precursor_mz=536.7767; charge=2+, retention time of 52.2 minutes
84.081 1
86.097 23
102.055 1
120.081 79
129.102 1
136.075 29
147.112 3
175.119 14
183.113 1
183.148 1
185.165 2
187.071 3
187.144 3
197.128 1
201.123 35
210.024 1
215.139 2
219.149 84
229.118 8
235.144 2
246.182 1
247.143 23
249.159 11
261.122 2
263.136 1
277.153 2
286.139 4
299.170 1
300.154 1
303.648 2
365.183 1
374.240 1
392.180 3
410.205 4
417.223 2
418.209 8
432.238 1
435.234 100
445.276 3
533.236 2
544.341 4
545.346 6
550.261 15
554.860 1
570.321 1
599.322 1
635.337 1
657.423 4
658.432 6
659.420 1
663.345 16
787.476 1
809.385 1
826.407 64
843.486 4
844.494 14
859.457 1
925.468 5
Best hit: FVYLDPYR (very strong)
Calculated mass: 1071.5389 Da | Error: -0.1 ppm | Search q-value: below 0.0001 | Source protein: Phosphoribosylformylglycinamidine synthase subunit PurL (purL, A0A9R0UED3) | Residues: 494-501 | Species: Amycolatopsis mediterranei | Precursor neutral mass: 1071.539 Da | Residues whose order the peaks leave open: P6-Y7
Fragment annotation: 435.234 y3, 219.149 a2, 120.081 F immonium, 826.407 y6, 136.075 Y immonium, 247.143 b2, 86.097 L/I immonium, 663.345 y5, 550.261 y4, 175.119 y1, 249.159 int(YL-CO), 418.209 y3-NH3, 925.468 y7, 410.205 b3, 392.180 int(YLD), 277.153 int(YL), 235.144 int(VY-CO), 417.223 y3-H2O, 533.236 y4-NH3, 261.122 int(PY), 263.136 int(VY), 809.385 y6-NH3
Apparently also in the isolation window: DLGEIVAGAVK, charge 2, m/z 536.31; its peaks: 147.112 y1, 229.118 b2, 246.182 y2, 286.139 b3, 374.240 y4, 445.276 y5, 544.341 y6, 657.423 y7, 843.486 y9

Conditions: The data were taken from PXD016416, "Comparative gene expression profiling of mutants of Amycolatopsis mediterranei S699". The sample was prepared from Amycolatopsis mediterranei S699. Cells lysed in SDS/DTT buffer with heat-freeze cycles and bead beating, acetone/TCA precipitation, trypsin digestion (in-solution or in-gel), nanoLC C18 reversed-phase with data-dependent MS/MS on an Orbitrap. Recorded for this sample: material: cells. Protein cleavage by trypsin. The spectra were recorded on Q Exactive.